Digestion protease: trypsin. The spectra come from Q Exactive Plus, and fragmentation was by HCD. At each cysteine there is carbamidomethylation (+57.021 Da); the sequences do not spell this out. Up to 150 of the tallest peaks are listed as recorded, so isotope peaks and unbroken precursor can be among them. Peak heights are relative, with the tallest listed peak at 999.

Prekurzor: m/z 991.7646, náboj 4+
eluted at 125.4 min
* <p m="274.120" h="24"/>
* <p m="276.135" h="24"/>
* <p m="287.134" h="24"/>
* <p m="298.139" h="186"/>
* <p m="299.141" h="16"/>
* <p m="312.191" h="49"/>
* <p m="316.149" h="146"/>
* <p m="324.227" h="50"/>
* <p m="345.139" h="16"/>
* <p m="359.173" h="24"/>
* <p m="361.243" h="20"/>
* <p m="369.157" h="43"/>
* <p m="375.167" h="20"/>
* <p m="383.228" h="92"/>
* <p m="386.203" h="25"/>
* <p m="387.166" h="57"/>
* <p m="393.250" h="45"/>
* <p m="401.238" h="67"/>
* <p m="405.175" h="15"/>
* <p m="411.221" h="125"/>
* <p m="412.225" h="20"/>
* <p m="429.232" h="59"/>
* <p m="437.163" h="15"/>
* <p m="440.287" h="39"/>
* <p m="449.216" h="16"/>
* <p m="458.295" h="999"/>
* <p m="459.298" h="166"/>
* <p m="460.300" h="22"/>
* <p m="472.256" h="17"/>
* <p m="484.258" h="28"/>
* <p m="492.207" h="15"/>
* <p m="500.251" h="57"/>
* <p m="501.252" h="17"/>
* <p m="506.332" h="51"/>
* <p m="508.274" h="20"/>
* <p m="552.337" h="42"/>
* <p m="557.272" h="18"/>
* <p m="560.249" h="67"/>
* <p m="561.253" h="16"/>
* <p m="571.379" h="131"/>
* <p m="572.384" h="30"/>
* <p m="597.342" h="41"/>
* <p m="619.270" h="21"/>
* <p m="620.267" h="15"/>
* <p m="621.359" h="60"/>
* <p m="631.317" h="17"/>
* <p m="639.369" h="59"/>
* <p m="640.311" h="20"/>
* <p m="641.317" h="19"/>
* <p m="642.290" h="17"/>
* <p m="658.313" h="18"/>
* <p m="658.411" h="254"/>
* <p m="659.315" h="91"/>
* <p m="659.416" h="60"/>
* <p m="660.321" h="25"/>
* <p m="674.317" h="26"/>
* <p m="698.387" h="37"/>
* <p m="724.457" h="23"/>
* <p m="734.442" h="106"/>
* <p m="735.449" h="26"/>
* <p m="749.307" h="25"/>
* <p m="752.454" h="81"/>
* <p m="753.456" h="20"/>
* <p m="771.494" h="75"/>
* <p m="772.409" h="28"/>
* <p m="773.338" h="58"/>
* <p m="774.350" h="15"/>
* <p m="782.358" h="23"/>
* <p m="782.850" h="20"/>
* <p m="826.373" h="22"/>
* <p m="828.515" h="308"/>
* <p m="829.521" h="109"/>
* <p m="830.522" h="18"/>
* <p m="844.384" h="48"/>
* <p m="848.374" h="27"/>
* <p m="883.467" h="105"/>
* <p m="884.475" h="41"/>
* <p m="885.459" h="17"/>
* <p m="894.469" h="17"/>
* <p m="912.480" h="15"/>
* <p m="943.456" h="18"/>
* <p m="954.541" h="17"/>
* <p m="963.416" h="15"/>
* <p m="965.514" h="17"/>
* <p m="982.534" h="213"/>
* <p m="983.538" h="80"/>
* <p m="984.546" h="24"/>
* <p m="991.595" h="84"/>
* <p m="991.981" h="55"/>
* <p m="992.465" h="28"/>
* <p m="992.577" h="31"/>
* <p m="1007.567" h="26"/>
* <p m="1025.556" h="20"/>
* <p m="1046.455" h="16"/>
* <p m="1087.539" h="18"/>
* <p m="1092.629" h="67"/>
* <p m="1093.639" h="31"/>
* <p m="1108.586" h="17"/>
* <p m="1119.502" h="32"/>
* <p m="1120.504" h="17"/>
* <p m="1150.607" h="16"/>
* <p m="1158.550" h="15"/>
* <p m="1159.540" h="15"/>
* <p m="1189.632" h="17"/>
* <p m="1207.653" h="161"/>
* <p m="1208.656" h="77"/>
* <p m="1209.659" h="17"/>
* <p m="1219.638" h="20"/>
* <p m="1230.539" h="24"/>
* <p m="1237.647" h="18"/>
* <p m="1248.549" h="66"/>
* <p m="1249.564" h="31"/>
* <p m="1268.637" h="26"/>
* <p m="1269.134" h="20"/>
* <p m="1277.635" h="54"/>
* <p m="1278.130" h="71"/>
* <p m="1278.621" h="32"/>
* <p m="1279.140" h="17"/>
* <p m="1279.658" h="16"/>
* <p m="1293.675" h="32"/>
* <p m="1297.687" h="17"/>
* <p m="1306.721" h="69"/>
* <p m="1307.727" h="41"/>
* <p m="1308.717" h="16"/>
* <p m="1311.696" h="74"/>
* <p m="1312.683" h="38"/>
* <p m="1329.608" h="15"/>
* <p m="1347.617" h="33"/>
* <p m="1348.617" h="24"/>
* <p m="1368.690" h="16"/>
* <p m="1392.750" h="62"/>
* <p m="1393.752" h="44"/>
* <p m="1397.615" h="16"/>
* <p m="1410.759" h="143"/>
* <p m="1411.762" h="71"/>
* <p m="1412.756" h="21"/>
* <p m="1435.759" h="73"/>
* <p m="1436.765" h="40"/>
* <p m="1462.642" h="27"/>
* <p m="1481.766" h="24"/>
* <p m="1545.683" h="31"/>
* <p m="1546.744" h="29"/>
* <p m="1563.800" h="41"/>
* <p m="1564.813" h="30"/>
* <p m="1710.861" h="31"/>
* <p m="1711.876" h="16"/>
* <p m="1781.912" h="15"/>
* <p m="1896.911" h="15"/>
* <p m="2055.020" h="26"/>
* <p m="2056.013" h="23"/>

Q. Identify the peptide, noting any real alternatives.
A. LDSIPLICITGQVPASMIGTDAFQEVDTYGISIPITK
Match probability: 99%
Runners-up: -

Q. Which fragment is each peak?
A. 274.120 -> internal IC, 276.135 -> internal FQ, 287.134 -> internal TGQ, 298.139 -> b3-H2O, 299.141 -> b3-H2O isotope, 312.191 -> internal PIT, 316.149 -> b3, 324.227 -> internal IPL, 345.139 -> internal GTDA, 361.243 -> y3, 375.167 -> internal CIT, 386.203 -> internal TGQV, 387.166 -> internal PASM, 401.238 -> a4, 405.175 -> internal FQE, 411.221 -> b4-H2O, 412.225 -> b4-H2O isotope, 429.232 -> b4, 437.163 -> internal DTYG, 440.287 -> y4-H2O, 458.295 -> y4, 459.298 -> y4 isotope, 460.300 -> y4 2nd isotope, 484.258 -> internal PLIC, 500.251 -> internal PASMI, 501.252 -> internal PASMI isotope, 508.274 -> b5-H2O, 557.272 -> internal PASMIG, 571.379 -> y5, 572.384 -> y5 isotope, 597.342 -> internal PLICI, 621.359 -> b6-H2O, 639.369 -> b6, 658.411 -> y6, 659.416 -> y6 isotope, 698.387 -> internal PLICIT, 724.457 -> a7, 734.442 -> b7-H2O, 735.449 -> b7-H2O isotope, 752.454 -> b7, 753.456 -> b7 isotope, 771.494 -> y7, 828.515 -> y8, 829.521 -> y8 isotope, 830.522 -> y8 2nd isotope, 894.469 -> b8-H2O, 912.480 -> b8, 1025.556 -> b9, 1092.629 -> y10, 1093.639 -> y10 isotope, 1189.632 -> y11-H2O, 1207.653 -> y11, 1208.656 -> y11 isotope, 1209.659 -> y11 2nd isotope, 1268.637 -> y24-H2O(2+), 1269.134 -> y24-H2O(2+) isotope, 1277.635 -> y24(2+), 1278.130 -> y24(2+) isotope, 1278.621 -> y24(2+) 2nd isotope, 1293.675 -> b12-H2O, 1306.721 -> y12, 1307.727 -> y12 isotope, 1311.696 -> b12, 1392.750 -> b13-H2O, 1393.752 -> b13-H2O isotope, 1410.759 -> b13, 1411.762 -> b13 isotope, 1412.756 -> b13 2nd isotope, 1435.759 -> y13, 1436.765 -> y13 isotope, 1781.912 -> y16, 2055.020 -> y19, 2056.013 -> y19 isotope

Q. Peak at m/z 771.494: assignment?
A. Peak m/z 771.494 -> y7: the last 7 residues (ISIPITK), charge 1+.

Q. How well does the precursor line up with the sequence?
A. Theoretical m/z = 991.7638, thus error = +0.8 ppm.

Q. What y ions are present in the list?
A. y3, y4, y5, y6, y7, y8, y10, y11, y12, y13, y16, y19 and y24.